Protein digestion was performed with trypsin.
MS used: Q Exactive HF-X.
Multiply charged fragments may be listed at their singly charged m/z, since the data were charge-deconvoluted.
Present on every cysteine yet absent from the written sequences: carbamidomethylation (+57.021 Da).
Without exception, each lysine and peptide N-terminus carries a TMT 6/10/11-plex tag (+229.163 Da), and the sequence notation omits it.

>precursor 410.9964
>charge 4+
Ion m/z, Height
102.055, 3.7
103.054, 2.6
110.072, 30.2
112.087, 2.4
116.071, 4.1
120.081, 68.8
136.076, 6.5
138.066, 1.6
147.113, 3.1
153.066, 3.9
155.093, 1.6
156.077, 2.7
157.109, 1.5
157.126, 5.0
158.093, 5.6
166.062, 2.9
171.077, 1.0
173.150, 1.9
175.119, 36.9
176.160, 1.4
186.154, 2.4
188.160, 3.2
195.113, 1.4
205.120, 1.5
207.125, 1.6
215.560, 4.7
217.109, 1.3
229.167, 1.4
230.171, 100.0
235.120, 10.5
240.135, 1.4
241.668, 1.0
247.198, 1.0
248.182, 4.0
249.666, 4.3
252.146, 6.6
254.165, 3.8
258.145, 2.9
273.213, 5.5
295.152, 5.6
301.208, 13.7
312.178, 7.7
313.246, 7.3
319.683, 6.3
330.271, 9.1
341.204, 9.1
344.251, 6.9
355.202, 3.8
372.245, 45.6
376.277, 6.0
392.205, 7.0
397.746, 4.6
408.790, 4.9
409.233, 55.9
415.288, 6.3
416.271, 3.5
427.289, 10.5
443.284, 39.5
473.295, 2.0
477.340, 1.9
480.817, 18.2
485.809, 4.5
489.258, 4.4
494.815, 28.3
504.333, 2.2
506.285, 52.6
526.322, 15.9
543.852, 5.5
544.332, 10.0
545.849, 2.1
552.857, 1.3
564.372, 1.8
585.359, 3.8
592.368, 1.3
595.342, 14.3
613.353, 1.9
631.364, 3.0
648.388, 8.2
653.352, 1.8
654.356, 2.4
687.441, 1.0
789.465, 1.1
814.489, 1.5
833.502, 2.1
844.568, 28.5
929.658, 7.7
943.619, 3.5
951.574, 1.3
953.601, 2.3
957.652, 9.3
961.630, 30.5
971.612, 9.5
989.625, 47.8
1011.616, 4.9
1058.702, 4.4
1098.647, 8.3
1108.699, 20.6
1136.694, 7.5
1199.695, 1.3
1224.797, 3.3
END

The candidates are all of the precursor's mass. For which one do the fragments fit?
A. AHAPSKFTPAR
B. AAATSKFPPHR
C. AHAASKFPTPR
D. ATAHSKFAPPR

Answer: B (AAATSKFPPHR).

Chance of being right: 0.99
Matched peaks: 110.072 = H immonium, 112.087 = R-NH3 immonium, 120.081 = F immonium, 157.109 = y1-H2O, 158.093 = y1-NH3, 175.119 = y1, 195.113 = internal PP, 205.120 = y3++, 207.125 = internal PH-CO, 230.171 = intact tag, 235.120 = internal PH, 273.213 = a1, 295.152 = y2-NH3, 301.208 = b1, 312.178 = y2, 344.251 = a2, 372.245 = b2, 392.205 = y3-NH3, 409.233 = y3, 415.288 = a3, 443.284 = b3, 485.809 = b6-H2O++, 489.258 = y4-NH3, 494.815 = b6++, 506.285 = y4, 526.322 = b4-H2O, 544.332 = b4, 592.368 = internal SKF, 613.353 = b5-H2O, 631.364 = b5, 653.352 = y5